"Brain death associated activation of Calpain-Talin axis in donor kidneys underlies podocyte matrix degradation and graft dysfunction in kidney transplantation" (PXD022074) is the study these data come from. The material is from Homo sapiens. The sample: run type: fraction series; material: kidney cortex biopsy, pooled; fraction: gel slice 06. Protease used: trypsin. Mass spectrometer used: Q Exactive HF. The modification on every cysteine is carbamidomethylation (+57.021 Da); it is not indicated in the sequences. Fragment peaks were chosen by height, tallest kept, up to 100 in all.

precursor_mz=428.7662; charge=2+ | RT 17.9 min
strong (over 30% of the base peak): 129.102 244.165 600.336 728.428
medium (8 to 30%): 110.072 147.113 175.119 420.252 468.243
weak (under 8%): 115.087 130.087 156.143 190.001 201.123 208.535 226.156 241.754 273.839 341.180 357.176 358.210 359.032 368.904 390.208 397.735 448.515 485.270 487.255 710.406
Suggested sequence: KKLENPK
Confidence: firm
Modifications: none
Formula: C38H69N11O11
Monoisotopic mass: 855.5178 Da
Precursor mass error: +0.1 ppm
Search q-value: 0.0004
Source protein: ATP-dependent RNA helicase DHX29 (DHX29, Q7Z478)
Location: 1342-1348
Observed mass: 855.518 Da
Fragment ions: y1 = 147.113 | y2 = 244.165 | y3 = 358.210 | y4 = 487.255 | y5 = 600.336 | y6 = 728.428 | y1-H2O = 129.102 | y1-NH3 = 130.087 | y2-H2O = 226.156 | y3-NH3 = 341.180 | precursor-NH3++ = 420.252 | LEN internal = 357.176 | KLEN internal = 485.270